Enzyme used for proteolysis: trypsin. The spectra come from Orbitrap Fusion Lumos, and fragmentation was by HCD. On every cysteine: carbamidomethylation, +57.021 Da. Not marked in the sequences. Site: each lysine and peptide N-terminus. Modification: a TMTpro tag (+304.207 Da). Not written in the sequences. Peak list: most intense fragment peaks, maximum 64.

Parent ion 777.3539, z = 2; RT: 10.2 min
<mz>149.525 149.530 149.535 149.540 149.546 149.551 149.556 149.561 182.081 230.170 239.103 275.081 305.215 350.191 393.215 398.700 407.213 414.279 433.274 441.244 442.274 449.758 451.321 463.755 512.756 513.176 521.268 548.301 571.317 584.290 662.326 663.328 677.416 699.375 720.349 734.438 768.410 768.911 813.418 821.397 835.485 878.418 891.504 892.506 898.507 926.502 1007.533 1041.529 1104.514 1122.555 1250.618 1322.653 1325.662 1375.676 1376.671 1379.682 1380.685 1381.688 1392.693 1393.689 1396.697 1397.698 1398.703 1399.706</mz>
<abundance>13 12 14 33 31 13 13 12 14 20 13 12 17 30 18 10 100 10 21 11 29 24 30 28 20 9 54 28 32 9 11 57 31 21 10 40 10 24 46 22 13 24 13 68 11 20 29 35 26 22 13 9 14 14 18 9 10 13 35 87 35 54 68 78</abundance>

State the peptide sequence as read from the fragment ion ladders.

Precursor at m/z 777.3539 and 2+, hence neutral mass 1552.693 Da.

Reading from the C-terminal end, the y series starts at water plus a proton (19.018):
y1 182.081: +163.063 = Y
y2 239.103: +57.022 = G
y? 513.176: +274.073 = tentatively C(+57.02) + N, order unknown
Last y ion to MH+: 1040.52 = a gap (residues unknown)

For the b series, read from the N-terminus and start from a proton (1.007):
b1 442.274: +441.267 = H with the terminal +304.21
b2 571.317: +129.043 = E
b3 699.375: +128.058 = Q
b4 813.418: +114.043 = N
b5 926.502: +113.084 = L/I
b6 1041.529: +115.027 = D

Result: HEQNLD[274.073]GY, incomplete where a mass is shown. Any L could be I.

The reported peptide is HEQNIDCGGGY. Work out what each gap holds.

C(+57.02)GG accounts for the 274.073 gap (calc. 274.074).
The peptide's calculated mass is 1552.690 Da.

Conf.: very strong, 99%
Annotated peaks: 182.081 -> y1+, 239.103 -> y2+, 305.215 -> whole tag, 414.279 -> a1+, 442.274 -> b1+, 463.755 -> b5++, 512.756 -> b6-NH3++, 513.176 -> y5+, 521.268 -> b6++, 571.317 -> b2+, 699.375 -> b3+, 813.418 -> b4+, 898.507 -> a5+, 926.502 -> b5+, 1041.529 -> b6+